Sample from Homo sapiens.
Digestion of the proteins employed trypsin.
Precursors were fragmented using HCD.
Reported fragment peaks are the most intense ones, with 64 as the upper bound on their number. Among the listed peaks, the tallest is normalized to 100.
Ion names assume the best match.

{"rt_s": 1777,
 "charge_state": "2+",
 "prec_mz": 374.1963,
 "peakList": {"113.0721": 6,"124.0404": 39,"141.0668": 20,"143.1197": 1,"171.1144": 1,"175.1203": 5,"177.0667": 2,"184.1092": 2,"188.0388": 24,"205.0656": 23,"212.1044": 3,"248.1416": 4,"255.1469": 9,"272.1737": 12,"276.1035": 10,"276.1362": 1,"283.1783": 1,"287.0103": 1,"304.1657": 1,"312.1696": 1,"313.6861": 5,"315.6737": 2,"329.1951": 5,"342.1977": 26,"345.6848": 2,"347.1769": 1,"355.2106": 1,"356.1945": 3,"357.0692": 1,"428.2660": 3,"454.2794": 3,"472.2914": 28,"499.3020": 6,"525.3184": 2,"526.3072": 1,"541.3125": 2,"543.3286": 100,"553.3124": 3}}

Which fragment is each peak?
175.1203 = y1 +R, 272.1737 = y2 +P, 472.2914 = y4 +VT, 543.3286 = y5 +A, 345.6848 = y6++ +M[Oxidation], 205.0656 = b2 +GM[Oxidation], 276.1035 = b3 +A, 255.1469 = y2-NH3, 355.2106 = y3-H2O, 356.1945 = y3-NH3, 454.2794 = y4-H2O, 525.3184 = y5-H2O, 526.3072 = y5-NH3, 313.6861 = y6-CH4SO++, 141.0668 = b2-CH4SO, 212.1044 = b3-CH4SO, 342.1977 = precursor-CH4SO++, 143.1197 = int AV-CO, 171.1144 = int AV

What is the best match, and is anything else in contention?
{"GM[Oxidation]AVTPR": "confident"}

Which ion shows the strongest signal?
For m/z 543.3286, the assignment is y5: the last 5 residues (AVTPR), charge 1+.

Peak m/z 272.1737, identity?
The peak at m/z 272.1737 belongs to y2, i.e. the last 2 residues (PR), charge 1+.

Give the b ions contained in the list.
b2 and b3.

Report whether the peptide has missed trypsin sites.
Missed cleavages: none.